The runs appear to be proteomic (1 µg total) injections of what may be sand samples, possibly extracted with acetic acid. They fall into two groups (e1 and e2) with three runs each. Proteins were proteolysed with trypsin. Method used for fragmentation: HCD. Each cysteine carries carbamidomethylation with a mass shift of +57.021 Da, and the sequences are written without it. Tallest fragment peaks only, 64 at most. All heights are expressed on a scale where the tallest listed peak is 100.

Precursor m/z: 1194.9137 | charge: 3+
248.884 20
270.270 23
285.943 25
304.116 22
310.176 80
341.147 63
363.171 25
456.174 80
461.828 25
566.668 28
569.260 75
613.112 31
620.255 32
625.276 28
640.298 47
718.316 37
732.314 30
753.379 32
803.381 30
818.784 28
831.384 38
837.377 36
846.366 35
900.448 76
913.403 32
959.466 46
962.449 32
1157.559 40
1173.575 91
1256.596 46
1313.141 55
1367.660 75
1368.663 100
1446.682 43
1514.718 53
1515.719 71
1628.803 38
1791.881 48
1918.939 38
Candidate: LPNEDYVQLTSDAFAQYLFGHSSVFINSEYK, fairly high
Theoretical neutral mass: 3581.6991 Da
Mass error: +5.6 ppm
Explained intensity: 58%
Cleavages seen: 12 of 30
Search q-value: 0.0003
Order taken from the database: L1-D5, Q8-T10, S11-A13, F14-A15, Q16-L18, G20-V24, N27-E29, Y30-K31
Assigned peaks: 310.176 = y2, 640.298 = y5, 753.379 = y6, 900.448 = y7, 1367.660 = y12, 1514.718 = y13, 1918.939 = y16, 569.260 = b5, 732.314 = b6, 831.384 = b7, 1173.575 = b10, 1446.682 = b13, 304.116 = internal-TSD, 341.147 = internal-PNE, 456.174 = internal-PNED, 1368.663 = y12 13C, 1515.719 = y13 13C